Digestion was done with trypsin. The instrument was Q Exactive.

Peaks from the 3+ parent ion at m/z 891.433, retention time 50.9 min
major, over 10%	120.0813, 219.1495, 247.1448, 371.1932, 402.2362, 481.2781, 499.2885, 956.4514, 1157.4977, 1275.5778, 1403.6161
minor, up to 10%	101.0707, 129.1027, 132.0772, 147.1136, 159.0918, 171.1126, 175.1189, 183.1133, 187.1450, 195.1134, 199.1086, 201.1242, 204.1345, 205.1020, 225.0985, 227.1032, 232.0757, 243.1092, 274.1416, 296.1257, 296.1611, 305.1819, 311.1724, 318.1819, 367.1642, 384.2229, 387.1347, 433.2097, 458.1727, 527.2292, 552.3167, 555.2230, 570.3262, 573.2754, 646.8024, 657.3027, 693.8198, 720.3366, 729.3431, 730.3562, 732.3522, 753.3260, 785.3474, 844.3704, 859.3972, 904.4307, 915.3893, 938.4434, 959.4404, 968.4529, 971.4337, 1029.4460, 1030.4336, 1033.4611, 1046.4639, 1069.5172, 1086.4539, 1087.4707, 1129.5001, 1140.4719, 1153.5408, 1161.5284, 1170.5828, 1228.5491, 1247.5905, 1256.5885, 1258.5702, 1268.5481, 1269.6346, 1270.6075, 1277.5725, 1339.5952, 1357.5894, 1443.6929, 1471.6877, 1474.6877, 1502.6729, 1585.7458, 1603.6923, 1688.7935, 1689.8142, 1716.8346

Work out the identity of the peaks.
* 101.0707 = immonium Q
* 120.0813 = immonium F
* 129.1027 = y1-H2O
* 147.1136 = y1
* 159.0918 = immonium W
* 171.1126 = VA internal
* 183.1133 = VT-H2O internal
* 195.1134 = PP internal
* 199.1086 = PT internal
* 201.1242 = VT internal
* 204.1345 = y2
* 219.1495 = a2
* 227.1032 = PE internal
* 232.0757 = C[+57.0215]A internal
* 243.1092 = QN internal
* 247.1448 = b2
* 296.1611 = PPT internal
* 305.1819 = y3
* 318.1819 = b3
* 384.2229 = y4-H2O
* 387.1347 = PEC[+57.0215] internal
* 402.2362 = y4
* 433.2097 = b4
* 458.1727 = PEC[+57.0215]A internal
* 481.2781 = y5-H2O
* 499.2885 = y5
* 552.3167 = y6-H2O
* 555.2230 = PEC[+57.0215]AP internal
* 570.3262 = y6
* 730.3562 = y7
* 859.3972 = y8
* 904.4307 = b7
* 938.4434 = y9-H2O
* 956.4514 = y9
* 1161.5284 = b9
* 1170.5828 = y11
* 1275.5778 = b10
* 1585.7458 = b13-H2O
* 1716.8346 = b14

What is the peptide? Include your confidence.
- FVADWEREQNQVTIPEC[+57.0215]APPTGK, probability 99%

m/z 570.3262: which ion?
The ion observed at m/z 570.3262 is y6. It represents the last 6 residues (APPTGK), charge 1+.

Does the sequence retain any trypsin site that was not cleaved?
Cleavage did not occur after R7; the total is 1.